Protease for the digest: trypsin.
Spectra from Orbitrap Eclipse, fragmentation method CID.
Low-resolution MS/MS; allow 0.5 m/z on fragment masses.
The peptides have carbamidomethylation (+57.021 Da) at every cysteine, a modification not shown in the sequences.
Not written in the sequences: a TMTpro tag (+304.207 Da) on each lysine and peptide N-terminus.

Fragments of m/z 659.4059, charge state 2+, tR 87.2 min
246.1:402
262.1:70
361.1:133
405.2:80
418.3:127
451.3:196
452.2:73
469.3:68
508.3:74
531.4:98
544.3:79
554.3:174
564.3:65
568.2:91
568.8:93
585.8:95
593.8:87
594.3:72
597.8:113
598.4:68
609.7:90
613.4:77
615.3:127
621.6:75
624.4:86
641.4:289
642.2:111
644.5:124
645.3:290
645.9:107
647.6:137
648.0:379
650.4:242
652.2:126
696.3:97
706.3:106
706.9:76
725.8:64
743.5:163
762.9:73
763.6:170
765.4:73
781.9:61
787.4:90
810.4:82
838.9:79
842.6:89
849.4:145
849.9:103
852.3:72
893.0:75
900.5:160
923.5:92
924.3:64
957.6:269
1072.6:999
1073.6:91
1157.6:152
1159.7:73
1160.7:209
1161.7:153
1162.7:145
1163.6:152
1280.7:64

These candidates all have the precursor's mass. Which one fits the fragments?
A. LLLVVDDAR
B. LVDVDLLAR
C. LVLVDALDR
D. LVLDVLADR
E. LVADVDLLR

Best fit: A
b and y ions matched to peaks: 11 for A, 4 for B, 2 for C, 4 for D and 3 for E.

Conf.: 99%
Interpreted peaks:
1072.6  b7
246.1  y2
957.6  b6
650.4  precursor-H2O^2
743.5  b4
900.5  y8
361.1  y3
418.3  b1
644.5  b3
531.4  b2
1073.6  b7 13C
787.4  y7
842.6  b5